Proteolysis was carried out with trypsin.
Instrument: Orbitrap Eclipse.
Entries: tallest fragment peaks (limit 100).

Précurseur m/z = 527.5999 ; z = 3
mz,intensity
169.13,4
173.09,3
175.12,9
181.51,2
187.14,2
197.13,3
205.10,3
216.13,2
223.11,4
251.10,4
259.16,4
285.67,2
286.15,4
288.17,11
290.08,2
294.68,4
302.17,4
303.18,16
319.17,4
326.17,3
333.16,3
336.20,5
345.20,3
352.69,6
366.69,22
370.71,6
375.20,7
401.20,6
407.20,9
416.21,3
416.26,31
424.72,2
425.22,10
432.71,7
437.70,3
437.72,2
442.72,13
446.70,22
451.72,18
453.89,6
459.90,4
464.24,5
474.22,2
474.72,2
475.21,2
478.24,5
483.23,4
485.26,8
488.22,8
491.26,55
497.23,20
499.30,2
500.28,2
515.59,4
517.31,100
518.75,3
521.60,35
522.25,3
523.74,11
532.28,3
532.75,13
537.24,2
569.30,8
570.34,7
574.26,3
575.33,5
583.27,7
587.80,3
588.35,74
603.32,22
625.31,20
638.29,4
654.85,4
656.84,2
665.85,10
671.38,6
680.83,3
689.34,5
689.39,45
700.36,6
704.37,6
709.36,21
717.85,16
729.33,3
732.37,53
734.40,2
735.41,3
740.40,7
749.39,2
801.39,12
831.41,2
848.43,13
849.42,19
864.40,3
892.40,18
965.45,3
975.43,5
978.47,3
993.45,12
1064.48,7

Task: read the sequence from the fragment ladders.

Precursor neutral mass is 1579.778 Da (m/z 527.5999, charge state 3+).

Series: y; read from: C-terminus; start: water plus a proton (19.018):
y1 175.12: +156.10 = R
y2 303.18: +128.06 = Q
y3 416.26: +113.08 = L/I
y4 517.31: +101.05 = T
y5 588.35: +71.04 = A
y6 689.39: +101.04 = T
y7 849.42: +160.03 = C(+57.02)
y8 978.47: +129.05 = E
Delta mass, final y ion to intact peptide (MH+): 602.32 = residues left unassigned

b ladder, read from the N-terminal end, beginning with a proton (1.007):
b2 251.10: +250.09 = a gap that fits S + Y (order open)
b3 407.20: +156.10 = R
b5 603.32: +196.12 = a gap that fits P + V (order open)
b6 732.37: +129.05 = E
b7 892.40: +160.03 = C(+57.02)
b8 993.45: +101.05 = T
b9 1064.48: +71.03 = A

From these steps alone: [250.09]R[196.12]EC[Carbamidomethyl]TATLQR. Leu and Ile weigh the same, so both are written L.

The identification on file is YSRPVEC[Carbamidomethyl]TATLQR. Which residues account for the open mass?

250.09 = YS (calculated 250.095)
196.12 = PV (calculated 196.121)
Its calculated mass is 1579.778 Da, and the precursor gives 1579.778.

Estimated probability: 99%
Interpreted peaks: y4 517.31; y5 588.35; b6 732.37; y6 689.39; p-H2O^3 521.60; y3 416.26; b5 603.32; b7^2 446.70; b6^2 366.69; y12^2 709.36; b8^2 497.23; y7 849.42; b7 892.40; y2 303.18; b9^2 532.75; b8 993.45; b9-H2O^2 523.74; y11^2 665.85; y7^2 425.22; b3 407.20; y1 175.12; b8-H2O^2 488.22; y5-H2O 570.34; b10^2 583.27; b9 1064.48; a6 704.37; y6-H2O 671.38; y12-H2O^2 700.36; b8-H2O 975.43; y6-H2O^2 336.20; a5 575.33; a2 223.11; y5^2 294.68; y4^2 259.16; y2-NH3 286.15; PV-CO internal 169.13; b2 251.10; b5^2 302.17; TA internal 173.09; PVE internal 326.17; y7-H2O^2 416.21; y10^2 587.80; y6^2 345.20; PV internal 197.13; a7 864.40; b10-H2O^2 574.26; y8 978.47; b7-H2O^2 437.70; a8 965.45; y5-H2O^2 285.67; y7-H2O 831.41; EC[Carbamidomethyl] internal 290.08; y4-H2O 499.30; y11-H2O^2 656.84; y4-NH3 500.28